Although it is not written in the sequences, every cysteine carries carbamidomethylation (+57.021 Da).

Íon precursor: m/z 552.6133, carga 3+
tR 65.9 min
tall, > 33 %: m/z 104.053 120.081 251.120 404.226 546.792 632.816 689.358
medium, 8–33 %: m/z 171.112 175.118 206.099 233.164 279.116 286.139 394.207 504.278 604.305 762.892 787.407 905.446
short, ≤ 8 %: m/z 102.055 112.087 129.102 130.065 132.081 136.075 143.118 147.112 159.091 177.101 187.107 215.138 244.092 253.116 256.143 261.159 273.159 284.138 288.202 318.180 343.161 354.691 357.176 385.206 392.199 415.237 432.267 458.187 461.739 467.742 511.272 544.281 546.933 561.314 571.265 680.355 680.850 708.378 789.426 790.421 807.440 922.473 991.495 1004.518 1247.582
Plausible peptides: {"MFLGDAVDVFETRR": "99%"}
Modified residues: none; Calculated mass: 1654.8137 Da; Explained intensity: 81%; Source protein: Nucleoporin p58/p45 (NUP58, Q9BVL2); Residues: 423-436; Taxon: Homo sapiens; Order not shown by the fragments: T12-R13
Annotation:
a2	251.12
y12++	689.36
y11++	632.82
immonium F	120.08
y6++	404.23
y9++	546.79
immonium M	104.05
y13++	762.89
b2	279.12
y1	175.12
y7-NH3	905.45
y10++	604.31
LGD internal	286.14
LG internal	171.11
FL-CO internal	233.16
y6	807.44
y3	432.27
GDA internal	244.09
LG-CO internal	143.12
LGDA internal	357.18
y7++	461.74
immonium R-NH3	112.09
y4-NH3	544.28
y3-NH3	415.24
y6-NH3	790.42
y5	708.38
b3	392.20
y8++	511.27
FL internal	261.16
y8-NH3	1004.52
y7	922.47
GDAV internal	343.16
y4	561.31
y12-NH3++	680.85
immonium E	102.06
y12-H2O++	680.36
p-NH3+++	546.93
FLG internal	318.18
y5++	354.69
AVDV internal	385.21

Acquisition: The sample under study is from Homo sapiens. The sample: material: ejaculated spermatozoa. For digestion, trypsin was used. Method used for fragmentation: HCD.